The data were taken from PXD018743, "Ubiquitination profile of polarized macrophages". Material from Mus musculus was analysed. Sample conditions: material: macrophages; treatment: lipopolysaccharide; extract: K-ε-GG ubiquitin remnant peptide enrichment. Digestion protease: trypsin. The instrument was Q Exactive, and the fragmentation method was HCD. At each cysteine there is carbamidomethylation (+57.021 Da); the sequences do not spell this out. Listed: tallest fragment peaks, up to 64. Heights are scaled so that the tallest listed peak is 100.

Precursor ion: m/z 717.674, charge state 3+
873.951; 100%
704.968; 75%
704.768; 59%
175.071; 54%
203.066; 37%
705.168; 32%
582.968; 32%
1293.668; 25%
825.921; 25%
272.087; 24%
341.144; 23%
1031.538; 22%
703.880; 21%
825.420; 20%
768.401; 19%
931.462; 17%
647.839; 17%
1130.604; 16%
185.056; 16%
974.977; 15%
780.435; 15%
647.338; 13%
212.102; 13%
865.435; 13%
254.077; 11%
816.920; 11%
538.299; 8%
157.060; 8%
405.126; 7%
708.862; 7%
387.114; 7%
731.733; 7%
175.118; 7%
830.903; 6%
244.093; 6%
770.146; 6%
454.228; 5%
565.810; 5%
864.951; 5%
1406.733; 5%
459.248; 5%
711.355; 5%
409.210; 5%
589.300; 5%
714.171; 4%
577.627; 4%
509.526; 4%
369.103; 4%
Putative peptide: DSSDPNELYVNHK[+114.0429]VYTR (99%)
Mods: a diglycine remnant of ubiquitin on K13
Matched intensity: 66%
Bonds covered: 13 of 16
Protein's organism: Mus musculus
What each peak is:
873.951; 100% "y13++"
704.968; 75% "unknown"
704.768; 59% "unknown"
175.071; 54% "a2+"
203.066; 37% "b2+"
705.168; 32% "unknown"
582.968; 32% "unknown"
1293.668; 25% "y9+"
825.921; 25% "y12++ isotope"
272.087; 24% "b3-H2O+"
341.144; 23% "int. PNE"
1031.538; 22% "y7+"
703.880; 21% "y10++"
825.420; 20% "y12++"
768.401; 19% "y11++"
931.462; 17% "y14++"
647.839; 17% "y9++ isotope"
1130.604; 16% "y8+"
185.056; 16% "b2-H2O+"
974.977; 15% "y15++"
780.435; 15% "y5+"
647.338; 13% "y9++"
212.102; 13% "int. PN"
865.435; 13% "y13-NH3++"
254.077; 11% "unknown"
816.920; 11% "unknown"
538.299; 8% "y4+"
157.060; 8% "unknown"
405.126; 7% "b4+"
708.862; 7% "unknown"
387.114; 7% "b4-H2O+"
731.733; 7% "unknown"
175.118; 7% "y1+"
830.903; 6% "unknown"
244.093; 6% "int. NE"
770.146; 6% "unknown"
454.228; 5% "int. PNEL"
565.810; 5% "y8++"
864.951; 5% "y13-H2O++"
1406.733; 5% "unknown"
459.248; 5% "y6++"
711.355; 5% "unknown"
409.210; 5% "unknown"
589.300; 5% "unknown"
714.171; 4% "unknown"
577.627; 4% "unknown"
509.526; 4% "unknown"
369.103; 4% "unknown"